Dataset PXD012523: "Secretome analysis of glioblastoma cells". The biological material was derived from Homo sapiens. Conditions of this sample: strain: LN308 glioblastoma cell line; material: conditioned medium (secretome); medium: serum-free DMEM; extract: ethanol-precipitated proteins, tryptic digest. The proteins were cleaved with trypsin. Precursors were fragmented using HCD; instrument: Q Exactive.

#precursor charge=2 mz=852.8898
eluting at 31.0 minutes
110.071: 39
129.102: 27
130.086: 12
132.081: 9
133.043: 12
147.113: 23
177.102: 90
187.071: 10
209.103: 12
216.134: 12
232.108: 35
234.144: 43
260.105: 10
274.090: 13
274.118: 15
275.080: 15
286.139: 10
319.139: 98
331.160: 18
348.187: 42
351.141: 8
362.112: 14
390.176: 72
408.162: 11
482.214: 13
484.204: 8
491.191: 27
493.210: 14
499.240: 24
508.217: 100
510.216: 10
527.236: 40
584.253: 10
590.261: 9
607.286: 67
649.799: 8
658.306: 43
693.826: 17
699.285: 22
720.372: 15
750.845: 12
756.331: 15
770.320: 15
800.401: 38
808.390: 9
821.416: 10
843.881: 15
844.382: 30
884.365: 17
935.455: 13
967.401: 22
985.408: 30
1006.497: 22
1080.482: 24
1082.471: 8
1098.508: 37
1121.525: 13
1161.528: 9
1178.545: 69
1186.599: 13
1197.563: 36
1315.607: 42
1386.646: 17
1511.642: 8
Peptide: (cam)-FNAHGDANTIVC(cam)NSK 90%
Chemical formula: C70H109N23O25S
Bonds covered: 14 of 14
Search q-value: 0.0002
Protein match: Galectin-1 (LGALS1, P09382)
Organism: Homo sapiens
Precursor neutral mass: 1703.765 Da
Identified fragments:
mz,ion
147.11,y(1)
234.14,y(2)
348.19,y(3)
508.22,y(4)
607.29,y(5)
720.37,y(6)
821.42,y(7)
935.46,y(8)
1006.50,y(9)
1121.53,y(10)
1178.55,y(11)
1315.61,y(12)
658.31,y(12) 2+
1386.65,y(13)
693.83,y(13) 2+
750.85,y(14) 2+
319.14,b(2)
390.18,b(3)
527.24,b(4)
584.25,b(5)
699.29,b(6)
770.32,b(7)
884.37,b(8)
985.41,b(9)
493.21,b(9) 2+
1197.56,b(11)
129.10,y(1)-H2O
130.09,y(1)-NH3
216.13,y(2)-H2O
331.16,y(3)-NH3
491.19,y(4)-NH3
590.26,y(5)-NH3
1161.53,y(11)-NH3
649.80,y(12)-NH3 2+
967.40,b(9)-H2O
484.20,b(9)-H2O 2+
1080.48,b(10)-H2O
177.10,a(1)
499.24,a(4)
843.88,p-H2O 2+
844.38,p-NH3 2+
187.07,internal DA
209.10,internal AH
260.11,internal VC(cam)
275.08,internal C(cam)N
362.11,internal C(cam)NS
110.07,immonium H
133.04,immonium C(cam)